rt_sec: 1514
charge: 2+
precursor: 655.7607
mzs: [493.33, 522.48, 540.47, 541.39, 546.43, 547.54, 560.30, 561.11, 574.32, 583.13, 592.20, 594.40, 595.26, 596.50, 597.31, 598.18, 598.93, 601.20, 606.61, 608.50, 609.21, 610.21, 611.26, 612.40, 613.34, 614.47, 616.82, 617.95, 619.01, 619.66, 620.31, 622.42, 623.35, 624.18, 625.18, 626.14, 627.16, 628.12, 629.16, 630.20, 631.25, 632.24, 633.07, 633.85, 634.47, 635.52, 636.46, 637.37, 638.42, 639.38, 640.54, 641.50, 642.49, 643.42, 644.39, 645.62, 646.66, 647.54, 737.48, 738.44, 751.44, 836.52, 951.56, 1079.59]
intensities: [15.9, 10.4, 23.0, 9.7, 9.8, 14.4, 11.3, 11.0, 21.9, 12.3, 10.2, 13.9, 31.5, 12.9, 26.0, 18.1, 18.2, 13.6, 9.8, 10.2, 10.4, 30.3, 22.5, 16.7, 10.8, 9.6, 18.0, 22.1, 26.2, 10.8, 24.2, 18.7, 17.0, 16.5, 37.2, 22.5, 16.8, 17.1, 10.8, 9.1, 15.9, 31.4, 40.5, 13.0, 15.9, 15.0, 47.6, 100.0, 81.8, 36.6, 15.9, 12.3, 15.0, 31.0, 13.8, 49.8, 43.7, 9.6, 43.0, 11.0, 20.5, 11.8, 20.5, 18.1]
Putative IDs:
1. GC[Propionamide]QDVDEC[Carbamidomethyl]ASR (likely)
Precursor neutral mass: 1309.507 Da
Ion assignments:
- 493.33: y4
- 574.32: b5
- 622.42: y5
- 737.48: y6
- 738.44: y6+i
- 836.52: y7
- 951.56: y8
- 1079.59: y9

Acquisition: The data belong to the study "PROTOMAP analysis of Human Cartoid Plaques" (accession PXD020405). The sample originates from Homo sapiens. Conditions of this sample: material: carotid atherosclerotic plaque tissue; clinical group: carotid atherosclerosis; method: SDS-PAGE in-gel tryptic digest, label-free LC-MS/MS; fraction: gel band 2. Digestion of the proteins employed trypsin. For these spectra the fragmentation method was CID. MS2 resolution: low (0.5 m/z tolerance).